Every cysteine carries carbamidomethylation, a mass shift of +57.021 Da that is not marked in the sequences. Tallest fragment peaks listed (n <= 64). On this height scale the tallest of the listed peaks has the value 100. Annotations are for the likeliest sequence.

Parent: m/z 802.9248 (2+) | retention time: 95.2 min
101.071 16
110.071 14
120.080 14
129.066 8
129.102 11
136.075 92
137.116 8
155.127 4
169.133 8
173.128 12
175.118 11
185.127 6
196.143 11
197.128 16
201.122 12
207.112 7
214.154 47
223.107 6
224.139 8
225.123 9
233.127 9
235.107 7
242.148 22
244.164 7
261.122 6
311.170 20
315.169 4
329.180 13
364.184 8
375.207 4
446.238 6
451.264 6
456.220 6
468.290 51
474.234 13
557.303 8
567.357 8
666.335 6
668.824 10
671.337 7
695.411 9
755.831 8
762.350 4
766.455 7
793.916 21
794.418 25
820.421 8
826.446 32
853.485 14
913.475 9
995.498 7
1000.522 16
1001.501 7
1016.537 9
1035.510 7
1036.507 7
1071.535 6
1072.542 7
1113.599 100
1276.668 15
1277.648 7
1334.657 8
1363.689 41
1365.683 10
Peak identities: {"175.12": "y1 +R", "468.29": "y4 +PPV", "567.36": "y5 +V", "695.41": "y6 +Q", "766.46": "y7 +A", "853.49": "y8 +S", "1016.54": "y9 +Y", "1113.60": "y10 +P", "557.30": "y10++", "1276.67": "y11 +Y", "1363.69": "y12 +S", "242.15": "b2 +QI", "329.18": "b3 +S", "451.26": "y4-NH3", "224.14": "b2-H2O", "225.12": "b2-NH3", "311.17": "b3-H2O", "474.23": "b4-H2O", "101.07": "a1", "214.15": "a2", "793.92": "precursor-H2O++", "169.13": "internal VP-CO", "173.13": "internal IS-CO", "197.13": "internal VP", "201.12": "internal IS", "233.13": "internal YP-CO", "261.12": "internal YP", "364.18": "internal ISY", "136.08": "Imm-Y", "794.42": "precursor-H2O++ iso1"}
First choice: QISYPYSAQVPPVR, 99%
Modifications: none | Formula: C74H113N19O21 | Precursor error: -0.5 ppm | Precursor neutral mass: 1603.835 Da | Order not fixed by the main ion series: Q1-I2, P11-V13

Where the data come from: The analysed material came from Homo sapiens. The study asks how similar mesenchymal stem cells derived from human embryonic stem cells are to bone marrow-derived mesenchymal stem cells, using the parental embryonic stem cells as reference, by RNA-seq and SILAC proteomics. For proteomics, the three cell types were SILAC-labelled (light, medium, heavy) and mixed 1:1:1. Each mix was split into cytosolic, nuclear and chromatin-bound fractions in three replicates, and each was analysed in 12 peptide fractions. Conditions of this sample: material: cultured cells; method: SILAC triplex (light, medium, heavy), Q Exactive HCD DDA; mixed cell types: embryonic stem cells, embryonic stem cell-derived MSC, bone marrow-derived MSC; extract: chromatin-bound protein fraction; fraction: 11. The protease here was trypsin. The fragmentation method was HCD.